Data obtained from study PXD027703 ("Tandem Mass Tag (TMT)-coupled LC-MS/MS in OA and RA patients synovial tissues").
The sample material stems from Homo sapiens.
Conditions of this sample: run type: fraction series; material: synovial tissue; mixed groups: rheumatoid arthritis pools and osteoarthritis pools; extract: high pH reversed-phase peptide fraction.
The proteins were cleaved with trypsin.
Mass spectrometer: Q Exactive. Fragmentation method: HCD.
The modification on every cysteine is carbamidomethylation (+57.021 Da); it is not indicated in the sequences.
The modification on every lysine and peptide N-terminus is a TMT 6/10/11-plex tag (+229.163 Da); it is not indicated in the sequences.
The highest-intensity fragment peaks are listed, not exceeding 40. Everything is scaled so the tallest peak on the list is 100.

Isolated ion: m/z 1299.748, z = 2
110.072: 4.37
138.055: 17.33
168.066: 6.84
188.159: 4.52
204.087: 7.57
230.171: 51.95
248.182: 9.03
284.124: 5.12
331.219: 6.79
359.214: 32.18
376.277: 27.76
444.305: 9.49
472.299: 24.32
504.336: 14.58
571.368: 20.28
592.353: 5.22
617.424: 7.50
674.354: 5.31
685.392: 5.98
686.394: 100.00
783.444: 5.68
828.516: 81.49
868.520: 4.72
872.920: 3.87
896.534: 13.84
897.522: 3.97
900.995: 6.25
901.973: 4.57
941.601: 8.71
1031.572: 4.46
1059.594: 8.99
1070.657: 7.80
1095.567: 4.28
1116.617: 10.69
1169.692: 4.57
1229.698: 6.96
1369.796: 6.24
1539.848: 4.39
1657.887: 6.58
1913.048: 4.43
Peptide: EIVDPLYGIAEVEIPNIQK 99%
Molecular formula: C114[13C]8H198N24[15N]2O35
Explained intensity: 81%
Backbone bonds with an ion: 15 of 18
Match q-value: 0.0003
Protein: Rho GTPase-activating protein 17 (ARHGAP17, Q68EM7)
Location: 118-136
Precursor neutral mass: 2597.481 Da
Residues whose order the peaks leave open: A10-V12, P15-N16
Matched peaks: 230.171 = whole tag, 331.219 = a1, 359.214 = b1, 376.277 = y1, 444.305 = a2, 472.299 = b2, 504.336 = y2, 571.368 = b3, 617.424 = y3, 685.392 = y10 2+, 686.394 = b4, 783.444 = b5, 828.516 = y5, 896.534 = b6, 941.601 = y6, 1059.594 = b7, 1070.657 = y7, 1116.617 = b8, 1229.698 = b9, 1369.796 = y10, 1657.887 = b13